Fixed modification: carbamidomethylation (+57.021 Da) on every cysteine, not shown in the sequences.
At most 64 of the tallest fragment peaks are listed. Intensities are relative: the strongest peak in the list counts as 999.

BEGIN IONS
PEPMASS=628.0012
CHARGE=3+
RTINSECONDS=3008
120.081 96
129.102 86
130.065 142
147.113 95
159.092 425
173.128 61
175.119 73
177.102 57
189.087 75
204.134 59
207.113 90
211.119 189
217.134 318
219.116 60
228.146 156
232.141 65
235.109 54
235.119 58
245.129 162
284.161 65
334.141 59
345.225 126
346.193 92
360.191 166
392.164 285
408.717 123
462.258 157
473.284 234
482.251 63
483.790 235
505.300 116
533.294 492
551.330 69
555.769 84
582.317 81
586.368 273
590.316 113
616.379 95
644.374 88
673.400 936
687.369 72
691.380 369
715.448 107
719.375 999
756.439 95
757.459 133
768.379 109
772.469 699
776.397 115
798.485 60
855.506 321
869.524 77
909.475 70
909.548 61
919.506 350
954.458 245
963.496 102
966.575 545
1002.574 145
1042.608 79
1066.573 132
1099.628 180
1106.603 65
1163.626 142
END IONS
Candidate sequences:
1. ARPHAWPFM[Oxidation]VSLQLRG [0.99]
Bonds covered: 12 of 15; Protein: Neutrophil elastase (ELANE, P08246); Neutral mass: 1880.982 Da; Residues the ladder does not order: A1-R2, P3-H4, R15-G16
Annotated peaks: 232.141 = y2, 345.225 = y3, 473.284 = y4, 586.368 = y5, 673.400 = y6, 772.469 = y7, 919.506 = y8, 1066.573 = y9, 1163.626 = y10, 582.317 = y10 2+, 228.146 = b2, 462.258 = b4, 533.294 = b5, 719.375 = b6, 360.191 = b6 2+, 408.717 = b7 2+, 963.496 = b8, 482.251 = b8 2+, 555.769 = b9 2+, 855.506 = y8-CH4SO, 1002.574 = y9-CH4SO, 1099.628 = y10-CH4SO, 211.119 = b2-NH3, 505.300 = a5, 691.380 = a6, 217.134 = internal PF-CO, 235.119 = internal PH, 245.129 = internal PF, 334.141 = internal M[Oxidation]VS, 392.164 = internal PFM[Oxidation], 120.081 = Imm-F, 159.092 = Imm-W

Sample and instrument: The sample is from Homo sapiens. MS/MS fragmentation: HCD.